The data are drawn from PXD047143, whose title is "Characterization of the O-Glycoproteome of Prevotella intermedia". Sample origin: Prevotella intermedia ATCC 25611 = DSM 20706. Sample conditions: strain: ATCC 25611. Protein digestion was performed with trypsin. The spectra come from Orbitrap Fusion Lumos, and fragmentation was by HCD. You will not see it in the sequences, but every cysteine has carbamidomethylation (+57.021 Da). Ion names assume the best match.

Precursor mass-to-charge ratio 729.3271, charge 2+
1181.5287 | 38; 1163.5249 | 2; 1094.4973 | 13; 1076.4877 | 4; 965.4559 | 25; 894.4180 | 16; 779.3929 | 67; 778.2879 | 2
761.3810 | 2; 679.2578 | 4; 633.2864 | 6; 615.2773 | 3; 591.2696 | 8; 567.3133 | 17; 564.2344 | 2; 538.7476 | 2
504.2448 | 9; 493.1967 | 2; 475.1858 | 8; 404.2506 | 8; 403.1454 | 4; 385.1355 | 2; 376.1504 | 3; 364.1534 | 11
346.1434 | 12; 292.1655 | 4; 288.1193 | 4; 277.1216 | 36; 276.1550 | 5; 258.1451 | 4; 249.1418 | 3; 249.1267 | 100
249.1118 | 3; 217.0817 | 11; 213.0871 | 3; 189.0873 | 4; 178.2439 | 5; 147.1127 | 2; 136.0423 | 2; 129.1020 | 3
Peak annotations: 129.1020 = y1-H2O; 136.0423 = a1; 147.1127 = y1; 189.0873 = SE-CO internal; 213.0871 = DP internal; 217.0817 = SE internal; 249.1267 = a2; 258.1451 = y2-H2O; 276.1550 = y2; 277.1216 = b2; 288.1193 = SEA internal; 292.1655 = YK internal; 346.1434 = b3-H2O; 364.1534 = b3; 376.1504 = PDY internal; 403.1454 = SEAD internal; 404.2506 = y3; 475.1858 = b4-H2O; 493.1967 = b4; 504.2448 = PDYK internal; 538.7476 = y9-H2O 2+; 564.2344 = b5; 567.3133 = y4; 591.2696 = y10 2+; 633.2864 = PDYKE internal; 679.2578 = b6; 761.3810 = y6-H2O; 779.3929 = y6; 894.4180 = y7; 965.4559 = y8; 1076.4877 = y9-H2O; 1094.4973 = y9; 1163.5249 = y10-H2O; 1181.5287 = y10
Ranked matches: {"M[Dioxidation]LSEADPDYKEK": "85%"}
Monoisotopic mass: 1456.6392 Da | Error: +0.3 ppm | Matched intensity: 96% | Bonds covered: 9 of 11 | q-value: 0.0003 | Stretches of unproven order: M1-L2, P7-D8